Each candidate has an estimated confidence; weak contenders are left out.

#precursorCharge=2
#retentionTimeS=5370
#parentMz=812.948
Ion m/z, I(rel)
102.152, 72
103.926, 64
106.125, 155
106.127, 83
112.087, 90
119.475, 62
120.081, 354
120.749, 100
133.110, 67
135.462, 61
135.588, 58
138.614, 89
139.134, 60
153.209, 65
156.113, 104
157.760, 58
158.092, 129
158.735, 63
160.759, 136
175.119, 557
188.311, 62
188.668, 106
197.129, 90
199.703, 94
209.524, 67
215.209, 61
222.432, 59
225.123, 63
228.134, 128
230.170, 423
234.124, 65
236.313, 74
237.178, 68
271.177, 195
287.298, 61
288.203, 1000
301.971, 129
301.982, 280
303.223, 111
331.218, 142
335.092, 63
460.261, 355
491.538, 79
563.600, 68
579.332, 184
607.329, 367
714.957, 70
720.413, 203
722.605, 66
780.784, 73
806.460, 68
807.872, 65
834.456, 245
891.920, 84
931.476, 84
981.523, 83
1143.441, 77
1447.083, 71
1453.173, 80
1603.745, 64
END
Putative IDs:
1. (tmt)-TEFLNFQLDIR 99%
Modified residues: a TMT 6/10/11-plex tag on the N-terminus
Formula: C72[13C]4H118N17[15N]O21
Calculated mass: 1623.8823 Da
Bonds covered: 8 of 10
Source protein: FI01414p (Mtr3, Q9VW53)
Residues: 135-145
Neutral mass: 1623.881 Da
Order not shown by the fragments: Q7-D9
Fragment assignments: y1 = 175.119; y2 = 288.203; b1 = 331.218; b2 = 460.261; b3 = 607.329; b4 = 720.413; b5 = 834.456; b6 = 981.523; y1-NH3 = 158.092; y2-NH3 = 271.177; a1 = 303.223; a3 = 579.332; a5 = 806.460; internal-LN = 228.134; Imm-R-NH3 = 112.087; Imm-F = 120.081; whole tag = 230.170

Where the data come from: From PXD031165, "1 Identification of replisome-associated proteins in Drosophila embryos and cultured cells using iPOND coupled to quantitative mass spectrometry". The sample originates from Drosophila melanogaster. Digest: trypsin. The fragments were produced by HCD.